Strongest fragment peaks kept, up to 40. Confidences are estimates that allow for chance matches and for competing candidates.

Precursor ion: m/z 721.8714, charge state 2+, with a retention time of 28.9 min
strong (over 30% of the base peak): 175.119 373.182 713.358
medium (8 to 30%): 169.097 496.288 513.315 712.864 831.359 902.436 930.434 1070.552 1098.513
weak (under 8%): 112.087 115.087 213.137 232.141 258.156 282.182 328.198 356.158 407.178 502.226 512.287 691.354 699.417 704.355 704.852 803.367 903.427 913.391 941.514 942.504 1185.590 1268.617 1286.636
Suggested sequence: RTDEQNSVPALGR (very high, 99%)
Modified residues: none; Elemental formula: C58H99N21O22; Backbone bonds with an ion: 10 of 12; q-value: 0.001; Precursor neutral mass: 1441.728 Da
Peaks accounted for: 175.119 = y1 | 232.141 = y2 | 513.315 = y5 | 699.417 = y7 | 941.514 = y9 | 1070.552 = y10 | 1185.590 = y11 | 1286.636 = y12 | 258.156 = b2 | 373.182 = b3 | 502.226 = b4 | 831.359 = b7 | 930.434 = b8 | 1098.513 = b10 | 1268.617 = b12 | 328.198 = y3-NH3 | 496.288 = y5-NH3 | 356.158 = b3-NH3 | 407.178 = b7-H2O^2 | 913.391 = b8-NH3 | 803.367 = a7 | 902.436 = a8 | 712.864 = precursor-H2O^2 | 713.358 = precursor-NH3^2 | 169.097 = internal PA | 282.182 = internal PAL | 112.087 = immonium R-NH3

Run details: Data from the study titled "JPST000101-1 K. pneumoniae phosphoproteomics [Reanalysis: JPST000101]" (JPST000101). The sample was taken from Klebsiella pneumoniae. The protein sample was treated with trypsin for digestion. The instrument used was TripleTOF 5600.